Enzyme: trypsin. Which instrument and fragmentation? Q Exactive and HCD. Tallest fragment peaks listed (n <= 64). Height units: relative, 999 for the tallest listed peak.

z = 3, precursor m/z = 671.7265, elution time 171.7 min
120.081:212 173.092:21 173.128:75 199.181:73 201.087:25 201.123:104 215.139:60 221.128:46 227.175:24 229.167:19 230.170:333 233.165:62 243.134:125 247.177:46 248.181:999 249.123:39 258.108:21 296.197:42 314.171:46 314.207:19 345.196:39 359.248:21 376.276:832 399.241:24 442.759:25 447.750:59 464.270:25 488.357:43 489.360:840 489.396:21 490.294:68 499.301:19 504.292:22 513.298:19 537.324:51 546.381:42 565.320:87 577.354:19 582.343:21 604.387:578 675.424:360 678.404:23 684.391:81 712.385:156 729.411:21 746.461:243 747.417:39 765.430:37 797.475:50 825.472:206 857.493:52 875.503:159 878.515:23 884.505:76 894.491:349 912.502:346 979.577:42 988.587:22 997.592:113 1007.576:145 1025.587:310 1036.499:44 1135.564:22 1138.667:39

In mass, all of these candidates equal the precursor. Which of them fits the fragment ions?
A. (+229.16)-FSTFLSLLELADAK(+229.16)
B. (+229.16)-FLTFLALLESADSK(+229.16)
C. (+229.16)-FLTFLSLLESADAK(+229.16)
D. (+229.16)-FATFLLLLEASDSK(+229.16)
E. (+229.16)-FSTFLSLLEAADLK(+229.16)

Which one? E, (+229.16)-FSTFLSLLEAADLK(+229.16). Looking at matched b and y ions, we get 11 for A, 1 for B, 1 for C, 1 for D and 14 for E.

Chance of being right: 99%
Peak assignments: 120.081 imm(F) | 173.092 internal EA-CO | 173.128 internal LS-CO | 199.181 internal LL-CO | 201.087 internal EA | 201.123 internal LS | 215.139 internal LE-CO | 221.128 internal TF-CO | 227.175 internal LL | 230.170 whole tag | 243.134 internal LE | 249.123 internal TF | 258.108 internal AAD | 296.197 internal LSL-H2O | 314.171 internal LEA | 314.207 internal LSL | 359.248 y1-NH3 | 376.276 y1 | 464.270 b2 | 489.360 y2 | 537.324 a3 | 565.320 b3 | 604.387 y3 | 675.424 y4 | 684.391 a4 | 712.385 b4 | 746.461 y5 | 797.475 a5 | 825.472 b5 | 857.493 y6-H2O | 875.503 y6 | 884.505 a6 | 894.491 b6-H2O | 912.502 b6 | 988.587 y7 | 997.592 a7 | 1007.576 b7-H2O | 1025.587 b7 | 1138.667 b8